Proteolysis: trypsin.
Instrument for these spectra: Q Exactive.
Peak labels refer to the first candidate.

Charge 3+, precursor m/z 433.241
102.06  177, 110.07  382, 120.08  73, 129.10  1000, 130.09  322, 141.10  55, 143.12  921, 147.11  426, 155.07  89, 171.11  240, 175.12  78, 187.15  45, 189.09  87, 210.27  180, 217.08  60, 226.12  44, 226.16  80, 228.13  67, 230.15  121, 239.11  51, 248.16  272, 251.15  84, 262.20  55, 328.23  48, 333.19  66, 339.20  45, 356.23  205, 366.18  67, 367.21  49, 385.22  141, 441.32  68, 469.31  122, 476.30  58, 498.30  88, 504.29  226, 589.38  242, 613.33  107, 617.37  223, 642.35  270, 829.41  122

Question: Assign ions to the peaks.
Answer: y1+ +K 147.11; y2+ +T 248.16; y3+ +H 385.22; y4+ +L 498.30; y5+ +D 613.33; y7+ +SE 829.41; b4+ 356.23; b5+ +I 469.31; y1-H2O+ 129.10; y1-NH3+ 130.09; y2-H2O+ 230.15; y3-H2O+ 367.21; b3-H2O++ 141.10; b4-NH3+ 339.20; b5-H2O++ 226.16; a4+ 328.23; a5+ 441.32; GLG internal 228.13; DLH internal 366.18; E immonium 102.06; H immonium 110.07

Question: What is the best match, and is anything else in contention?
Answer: {"KGLGISEDLHTK": "firm, 99%"}

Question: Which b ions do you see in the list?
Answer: b4 and b5.

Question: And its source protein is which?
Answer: Uncharacterized ABC transporter ATP-binding protein YkpA (ykpA, O31716), residues 140 to 151.

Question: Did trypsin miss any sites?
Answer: Cleavage did not occur after K1; the total is 1.